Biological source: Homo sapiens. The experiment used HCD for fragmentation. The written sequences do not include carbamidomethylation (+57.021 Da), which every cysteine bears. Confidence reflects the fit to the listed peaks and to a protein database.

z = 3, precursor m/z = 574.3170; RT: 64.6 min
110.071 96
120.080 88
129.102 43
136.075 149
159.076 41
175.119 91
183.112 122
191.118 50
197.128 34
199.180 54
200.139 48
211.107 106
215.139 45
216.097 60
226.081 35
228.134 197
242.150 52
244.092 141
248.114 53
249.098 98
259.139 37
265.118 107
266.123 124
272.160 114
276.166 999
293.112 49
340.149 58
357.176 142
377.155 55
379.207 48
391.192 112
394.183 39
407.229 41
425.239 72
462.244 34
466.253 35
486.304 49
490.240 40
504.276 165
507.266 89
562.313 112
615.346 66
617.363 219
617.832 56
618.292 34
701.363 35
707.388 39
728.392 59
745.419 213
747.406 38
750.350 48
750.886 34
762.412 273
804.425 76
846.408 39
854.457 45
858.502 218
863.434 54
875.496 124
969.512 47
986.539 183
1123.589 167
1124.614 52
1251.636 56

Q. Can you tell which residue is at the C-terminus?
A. Arginine, written R.

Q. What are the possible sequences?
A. LNEIQHQLQLLDTR (0.99)

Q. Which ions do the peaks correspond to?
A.
y1+: 175.12
y2+: 276.17
y3+: 391.19
y4+: 504.28
y5+: 617.36
y6+: 745.42
y7+: 858.50
y9++: 562.31
y12++: 747.41
y13++: 804.43
b2+: 228.13
b3+: 357.18
b7+: 863.43
y2-NH3+: 259.14
y6-NH3+: 728.39
y10-NH3++: 617.83
b2-NH3+: 211.11
b3-NH3+: 340.15
b7-NH3+: 846.41
a2+: 200.14
NE-CO internal: 216.10
NE-H2O internal: 226.08
IQ internal: 242.15
NE internal: 244.09
QH internal: 266.12
IQH internal: 379.21
QHQ internal: 394.18
IQHQ internal: 507.27
imm(H): 110.07

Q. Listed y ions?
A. y1, y2, y3, y4, y5, y6, y7, y9, y12 and y13.

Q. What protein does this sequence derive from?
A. EMILIN-1 (EMILIN1, Q9Y6C2), residues 237 to 250.

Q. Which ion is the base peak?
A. The signal at m/z 276.166 is annotated y2+: the last 2 residues (TR), charge 1+.